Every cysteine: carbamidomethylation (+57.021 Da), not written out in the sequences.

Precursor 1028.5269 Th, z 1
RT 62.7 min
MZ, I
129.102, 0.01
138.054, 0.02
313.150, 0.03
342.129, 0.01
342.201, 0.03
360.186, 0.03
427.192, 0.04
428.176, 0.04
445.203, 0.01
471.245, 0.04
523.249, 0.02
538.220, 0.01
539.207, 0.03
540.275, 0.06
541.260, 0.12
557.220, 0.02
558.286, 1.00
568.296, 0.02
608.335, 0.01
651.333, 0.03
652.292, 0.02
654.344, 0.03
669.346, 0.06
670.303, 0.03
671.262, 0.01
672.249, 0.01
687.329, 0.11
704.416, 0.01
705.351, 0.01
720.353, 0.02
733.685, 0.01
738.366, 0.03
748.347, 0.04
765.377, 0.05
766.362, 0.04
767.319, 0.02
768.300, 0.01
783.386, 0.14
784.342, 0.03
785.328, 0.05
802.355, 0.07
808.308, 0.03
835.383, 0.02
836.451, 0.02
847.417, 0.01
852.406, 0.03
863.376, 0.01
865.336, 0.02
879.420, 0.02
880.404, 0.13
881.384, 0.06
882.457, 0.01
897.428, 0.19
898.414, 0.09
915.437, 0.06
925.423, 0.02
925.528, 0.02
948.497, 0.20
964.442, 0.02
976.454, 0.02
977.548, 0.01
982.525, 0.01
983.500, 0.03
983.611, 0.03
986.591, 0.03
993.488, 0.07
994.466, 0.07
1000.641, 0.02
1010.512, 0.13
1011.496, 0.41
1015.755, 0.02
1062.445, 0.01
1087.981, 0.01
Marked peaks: {"313.150": "internal PTN", "342.129": "internal DEP", "342.201": "b3", "360.186": "y3", "427.192": "internal PTNN", "471.245": "b4", "540.275": "y5-H2O", "541.260": "y5-NH3", "558.286": "y5", "568.296": "b5", "651.333": "b6-H2O", "669.346": "b6", "670.303": "y6-NH3", "687.329": "y6", "765.377": "b7-H2O", "766.362": "b7-NH3", "783.386": "b7", "784.342": "y7-H2O", "785.328": "y7-NH3", "802.355": "y7", "879.420": "b8-H2O", "880.404": "b8-NH3", "897.428": "b8", "898.414": "y8-NH3", "915.437": "y8", "1010.512": "p-H2O", "1011.496": "p-NH3"}
Suggested sequence: LLDEPTNNL (90%); ILDEPTNNL (10%)
PTMs: none
Theoretical neutral mass: 1027.5186 Da
Precursor error: +1.0 ppm
Precursor neutral mass: 1027.520 Da
Residues whose order the peaks leave open: none

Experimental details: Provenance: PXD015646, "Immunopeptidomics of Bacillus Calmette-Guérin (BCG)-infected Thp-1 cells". The peptides went into the measurement without being digested by a protease. The mass spectrometer was Orbitrap Fusion Lumos.